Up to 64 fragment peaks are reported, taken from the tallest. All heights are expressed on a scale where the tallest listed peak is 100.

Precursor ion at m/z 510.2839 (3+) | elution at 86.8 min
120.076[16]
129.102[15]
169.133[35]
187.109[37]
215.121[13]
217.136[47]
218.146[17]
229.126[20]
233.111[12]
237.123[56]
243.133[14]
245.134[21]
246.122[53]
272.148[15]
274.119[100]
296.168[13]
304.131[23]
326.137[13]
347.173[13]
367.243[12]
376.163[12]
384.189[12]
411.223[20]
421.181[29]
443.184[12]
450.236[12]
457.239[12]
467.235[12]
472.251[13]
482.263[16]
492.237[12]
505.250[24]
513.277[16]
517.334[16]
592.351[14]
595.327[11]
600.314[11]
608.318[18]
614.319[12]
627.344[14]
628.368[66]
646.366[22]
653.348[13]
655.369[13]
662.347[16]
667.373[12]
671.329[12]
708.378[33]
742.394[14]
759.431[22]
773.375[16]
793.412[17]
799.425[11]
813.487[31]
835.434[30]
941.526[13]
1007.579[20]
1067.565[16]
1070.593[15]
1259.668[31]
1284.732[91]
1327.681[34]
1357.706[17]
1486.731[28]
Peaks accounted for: 218.146 [y2], 628.368 [y6], 813.487 [y8], 941.526 [y9], 1070.593 [y10], 1284.732 [y12], 708.378 [y13++], 245.134 [b2], 773.375 [b7], 129.102 [y1-H2O], 217.136 [a2], 411.223 [internal-PLAE], 482.263 [internal-PLAEA]
Sequences that fit: {"LMTLEQGKPLAEAK": "very strong, 98%"}
Formula: C67H117N17O21S
Precursor mass error: -2.1 ppm
Intensity explained: 28%
Order taken from the database: T3-L4, P9-E12, A13-K14

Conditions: Experimental condition: organism: marine sediment microbial community; material: marine sediment proteome. Proteins were subjected to digestion with trypsin. The instrument in this experiment was TripleTOF 5600.